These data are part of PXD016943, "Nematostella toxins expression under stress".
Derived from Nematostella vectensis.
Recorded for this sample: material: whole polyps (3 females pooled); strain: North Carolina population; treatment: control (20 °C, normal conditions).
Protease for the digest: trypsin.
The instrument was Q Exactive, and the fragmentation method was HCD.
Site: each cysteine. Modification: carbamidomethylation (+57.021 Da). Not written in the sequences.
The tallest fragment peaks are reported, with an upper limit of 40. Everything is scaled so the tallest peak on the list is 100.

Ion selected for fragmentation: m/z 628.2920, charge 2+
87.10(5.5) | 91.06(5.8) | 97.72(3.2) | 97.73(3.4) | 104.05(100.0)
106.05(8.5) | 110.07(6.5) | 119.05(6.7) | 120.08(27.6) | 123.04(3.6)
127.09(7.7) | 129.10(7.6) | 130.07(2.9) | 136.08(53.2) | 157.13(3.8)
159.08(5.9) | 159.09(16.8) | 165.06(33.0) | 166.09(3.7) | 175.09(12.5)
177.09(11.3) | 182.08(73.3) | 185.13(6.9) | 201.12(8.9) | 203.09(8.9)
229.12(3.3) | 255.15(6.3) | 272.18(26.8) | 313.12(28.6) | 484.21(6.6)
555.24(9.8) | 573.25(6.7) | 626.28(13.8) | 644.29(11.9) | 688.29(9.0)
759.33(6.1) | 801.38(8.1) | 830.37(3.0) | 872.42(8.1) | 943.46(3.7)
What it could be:
#1 WISADDLAAMY - 99%
Modifications: none; Elemental formula: C57H82N12O18S; Theoretical neutral mass: 1254.5591 Da; Explained intensity: 65%; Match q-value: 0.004; Source protein: Enolase (NEMVEDRAFT_v1g229475, A7S5Z0); Position in protein: 271-281; Protein's organism: Nematostella vectensis; Neutral mass: 1254.569 Da; Peptide ends: one end was not made by the enzyme; Order taken from the database: W1-D6
Fragment ions:
87.10(5.5) = none | 91.06(5.8) = none | 97.72(3.2) = none | 97.73(3.4) = none | 104.05(100.0) = imm(M)
106.05(8.5) = none | 110.07(6.5) = none | 119.05(6.7) = none | 120.08(27.6) = none | 123.04(3.6) = none
127.09(7.7) = none | 129.10(7.6) = none | 130.07(2.9) = none | 136.08(53.2) = imm(Y) | 157.13(3.8) = internal-LA-28
159.08(5.9) = internal-SA | 159.09(16.8) = imm(W) | 165.06(33.0) = none | 166.09(3.7) = none | 175.09(12.5) = internal-AM-28
177.09(11.3) = none | 182.08(73.3) = y1 | 185.13(6.9) = internal-LA | 201.12(8.9) = internal-IS | 203.09(8.9) = internal-AM
229.12(3.3) = internal-DL | 255.15(6.3) = none | 272.18(26.8) = a2 | 313.12(28.6) = y2 | 484.21(6.6) = none
555.24(9.8) = none | 573.25(6.7) = none | 626.28(13.8) = none | 644.29(11.9) = none | 688.29(9.0) = b6
759.33(6.1) = none | 801.38(8.1) = b7 | 830.37(3.0) = none | 872.42(8.1) = b8 | 943.46(3.7) = b9